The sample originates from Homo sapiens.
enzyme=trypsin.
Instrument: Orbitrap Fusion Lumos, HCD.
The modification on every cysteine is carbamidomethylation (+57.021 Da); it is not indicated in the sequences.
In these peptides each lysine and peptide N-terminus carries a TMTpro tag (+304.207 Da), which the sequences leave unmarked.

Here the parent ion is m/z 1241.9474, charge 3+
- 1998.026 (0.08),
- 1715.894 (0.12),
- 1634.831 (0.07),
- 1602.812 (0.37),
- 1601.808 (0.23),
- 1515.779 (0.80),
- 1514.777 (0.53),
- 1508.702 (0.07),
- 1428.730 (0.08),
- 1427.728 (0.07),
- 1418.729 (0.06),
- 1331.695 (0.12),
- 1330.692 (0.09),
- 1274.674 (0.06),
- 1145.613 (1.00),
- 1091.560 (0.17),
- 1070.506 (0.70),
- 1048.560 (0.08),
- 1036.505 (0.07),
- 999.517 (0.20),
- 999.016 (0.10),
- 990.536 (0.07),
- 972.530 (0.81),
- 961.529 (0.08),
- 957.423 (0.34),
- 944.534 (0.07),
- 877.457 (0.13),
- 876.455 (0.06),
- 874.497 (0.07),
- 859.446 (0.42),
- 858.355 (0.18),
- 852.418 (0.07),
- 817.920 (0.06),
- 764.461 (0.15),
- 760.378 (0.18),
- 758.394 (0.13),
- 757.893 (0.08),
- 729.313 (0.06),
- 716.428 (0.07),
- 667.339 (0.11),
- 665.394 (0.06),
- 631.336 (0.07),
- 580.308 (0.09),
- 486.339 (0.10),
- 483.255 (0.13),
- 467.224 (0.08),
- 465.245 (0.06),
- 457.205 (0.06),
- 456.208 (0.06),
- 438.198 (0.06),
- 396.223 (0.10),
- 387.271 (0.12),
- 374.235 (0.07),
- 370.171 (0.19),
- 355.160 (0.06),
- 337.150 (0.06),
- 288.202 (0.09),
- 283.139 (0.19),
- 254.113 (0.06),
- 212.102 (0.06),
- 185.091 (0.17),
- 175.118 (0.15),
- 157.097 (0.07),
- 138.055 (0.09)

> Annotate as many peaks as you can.
1145.613 y11, 972.530 b6-H3PO4, 1515.779 y15 iso1, 1070.506 b6, 1514.777 y15, 859.446 b5-H3PO4, 1602.812 y16 iso1, 957.423 b5, 1601.808 y16, 999.517 y21²⁺ iso1, 370.171 internal-PSGQ, 283.139 internal-GQP, 760.378 b4-H3PO4, 858.355 b4, 185.091 internal-PS, 175.118 y1, 483.255 internal-PGGALS, 758.394 y15²⁺ iso1, 1331.695 y13 iso1, 387.271 y3, 396.223 internal-PGGAL, 486.339 y4, 999.016 y21²⁺, 288.202 y2, 1330.692 y13, 467.224 internal-PSGQP, 757.893 y15²⁺, 961.529 y9, 1048.560 y10, 874.497 y8, 631.336 b3-H3PO4, 716.428 y6, 157.097 internal-PS-CO, 729.313 b3, 212.102 internal-PGG

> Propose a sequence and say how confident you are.
S(+79.97)QEEVLPSSTTPSPGGALSPSGQPSSSATEVVLR
Estimated confidence: 99%

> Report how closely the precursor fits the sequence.
Against the calculated m/z of 1241.9477, the error is -0.2 ppm.

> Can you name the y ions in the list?
y1, y2, y3, y4, y6, y8, y9, y10, y11, y13, y15, y16 and y21.

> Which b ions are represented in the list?
b3, b4, b5 and b6.

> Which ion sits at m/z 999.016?
What appears at m/z 999.016 is y21²⁺, namely the last 21 residues (PGGALSPSGQPSSSATEVVLR), charge 2+.